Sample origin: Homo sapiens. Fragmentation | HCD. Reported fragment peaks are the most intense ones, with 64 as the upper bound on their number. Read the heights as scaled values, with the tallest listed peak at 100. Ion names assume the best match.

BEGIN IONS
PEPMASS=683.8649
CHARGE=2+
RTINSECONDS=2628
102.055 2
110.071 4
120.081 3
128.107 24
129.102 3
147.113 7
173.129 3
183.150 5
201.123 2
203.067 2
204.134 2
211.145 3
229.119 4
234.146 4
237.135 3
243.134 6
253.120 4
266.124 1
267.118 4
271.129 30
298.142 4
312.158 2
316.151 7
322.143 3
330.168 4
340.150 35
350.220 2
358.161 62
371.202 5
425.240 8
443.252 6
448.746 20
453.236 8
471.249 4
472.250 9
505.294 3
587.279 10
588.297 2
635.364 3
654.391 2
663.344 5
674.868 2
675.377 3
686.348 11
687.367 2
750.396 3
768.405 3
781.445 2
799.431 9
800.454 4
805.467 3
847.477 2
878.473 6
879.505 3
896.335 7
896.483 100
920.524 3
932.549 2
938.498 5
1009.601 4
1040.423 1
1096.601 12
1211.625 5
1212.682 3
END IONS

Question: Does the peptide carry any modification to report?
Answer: Yes. Present: acetylation on the N-terminus.

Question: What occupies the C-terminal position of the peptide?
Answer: The residue is lysine (K).

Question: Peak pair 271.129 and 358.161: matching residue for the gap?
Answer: Observed difference: 87.032. Matching residue: serine (S). Residue mass: 87.032.

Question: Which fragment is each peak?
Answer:
y1: 147.113
y2: 234.146
y3: 371.202
y4: 472.250
y5: 587.279
y6: 686.348
y7: 799.431
y8: 896.483
y8^2+: 448.746
y9^2+: 505.294
y10: 1096.601
y11: 1211.625
b2: 271.129
b3: 358.161
b4: 471.249
y1-H2O: 129.102
y8-H2O: 878.473
b2-H2O: 253.120
b3-H2O: 340.150
b4-H2O: 453.236
a1: 128.107
a2: 243.134
a3: 330.168
a4: 443.252
int SL-CO: 173.129
int LP-CO: 183.150
int SL: 201.123
int DS: 203.067
int LP: 211.145
int DSL-H2O: 298.142
int DSL: 316.151
int PLVD: 425.240
int PLVDTH: 663.344
H immonium: 110.071

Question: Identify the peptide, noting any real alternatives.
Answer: [Acetyl]-LDSLPLVDTHSK
Match confidence: 99%

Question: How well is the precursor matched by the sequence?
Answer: The mass error is +0.9 ppm, as the calculated m/z is 683.8643.

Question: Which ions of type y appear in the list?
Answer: y1, y2, y3, y4, y5, y6, y7, y8, y9, y10 and y11.

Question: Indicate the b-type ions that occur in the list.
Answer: b2, b3 and b4.